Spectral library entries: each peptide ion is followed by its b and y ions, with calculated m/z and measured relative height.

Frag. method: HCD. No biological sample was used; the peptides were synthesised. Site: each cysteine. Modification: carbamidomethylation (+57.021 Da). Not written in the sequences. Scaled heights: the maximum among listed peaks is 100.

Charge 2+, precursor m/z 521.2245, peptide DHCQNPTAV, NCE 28
118.086	24	y1
189.123	41	y2
253.093	11	b2
328.116	19	b5(2+)
387.224	13	y4
427.167	15	b7(2+)
462.685	8	b8(2+)
541.182	11	b4
655.225	100	b5
853.326	26	b7
924.363	15	b8

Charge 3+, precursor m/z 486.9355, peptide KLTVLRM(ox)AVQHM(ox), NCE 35
166.053	100	y1
242.186	22	b2
303.112	72	y2
343.234	3	b3
431.171	8	y3
465.284	4	b8(2+)
509.252	6	y8(2+)
514.818	7	b9(2+)
530.239	6	y4
555.386	3	b5
558.786	11	y9(2+)
609.310	77	y10(2+)
647.377	2	b11(2+)
665.852	55	y11(2+)
1156.687	3	b10

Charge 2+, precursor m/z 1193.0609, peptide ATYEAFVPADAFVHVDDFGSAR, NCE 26
465.198	4	b4
536.235	14	b5
537.278	13	y5
683.304	19	b6
782.372	17	b7
802.379	34	y15(2+)
851.913	13	y16(2+)
960.966	4	y18(2+)
1003.459	12	y9
1102.528	3	y10
1107.019	5	y20(2+)
1320.633	5	y12
1603.750	100	y15
1702.818	12	y16

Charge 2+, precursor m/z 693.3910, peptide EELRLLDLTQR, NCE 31
175.119	22	y1
259.092	7	b2
517.309	79	y4
528.278	7	b4
564.348	100	y9(2+)
628.870	27	y10(2+)
632.336	11	y5
745.420	14	y6
754.446	3	b6
858.504	19	y7
869.473	76	b7
982.557	9	b8
1083.604	6	b9
1211.663	13	b10

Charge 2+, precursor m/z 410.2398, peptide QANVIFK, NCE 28
147.113	53	y1
200.103	6	b2
294.181	100	y2
310.692	1	y5(2+)
314.146	2	b3
407.265	66	y3
413.214	4	b4
506.334	16	y4
526.298	2	b5
620.377	25	y5
673.367	3	b6
691.414	14	y6

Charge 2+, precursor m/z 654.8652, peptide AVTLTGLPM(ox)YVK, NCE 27
147.113	7	y1
171.113	26	b2
246.181	2	y2
272.160	39	b3
385.245	9	b4
409.245	3	y3
462.747	6	y8(2+)
486.292	13	b5
519.289	2	y9(2+)
543.314	3	b6
556.280	1	y4
569.812	3	y10(2+)
653.333	64	y5
656.398	5	b7
766.417	11	y6
823.438	73	y7
924.486	100	y8
1037.570	20	y9
1138.618	25	y10
1162.618	1	b11

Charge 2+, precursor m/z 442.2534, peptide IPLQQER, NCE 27
175.119	3	y1
211.144	9	b2
280.643	1	y4(2+)
304.162	1	y2
324.228	1	b3
337.185	2	y5(2+)
385.711	100	y6(2+)
432.220	5	y3
452.287	1	b4
560.279	18	y4
673.363	23	y5
770.416	27	y6

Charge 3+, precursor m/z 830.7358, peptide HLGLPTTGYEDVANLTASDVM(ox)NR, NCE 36
175.119	28	y1
251.150	44	b2
289.162	7	y2
308.172	25	b3
389.216	4	b8(2+)
421.256	82	b4
436.197	16	y3
535.266	35	y4
535.269	35	b10(2+)
592.783	4	b11(2+)
619.356	11	b6
650.293	15	y5
720.404	13	b7
737.325	54	y6
777.425	59	b8
791.399	4	b15(2+)
808.362	57	y7
909.409	72	y8
940.489	31	b9
1069.531	24	b10
1136.536	16	y10
1184.558	100	b11
1207.574	12	y11
1283.627	17	b12
1354.664	23	b13
1468.707	14	b14

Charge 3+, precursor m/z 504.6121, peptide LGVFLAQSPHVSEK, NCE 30
147.113	31	y1
171.113	50	b2
270.181	35	b3
276.155	4	y2
300.161	5	y5(2+)
348.687	3	y6(2+)
363.187	31	y3
417.250	18	b4
456.233	27	y8(2+)
462.256	16	y4
491.751	80	y9(2+)
548.293	100	y10(2+)
599.315	18	y5
621.828	100	y11(2+)
671.362	24	y12(2+)
683.362	12	b13(2+)
696.367	58	y6
699.872	47	y13(2+)
783.400	53	y7
911.458	31	y8
982.495	50	y9
1095.579	9	y10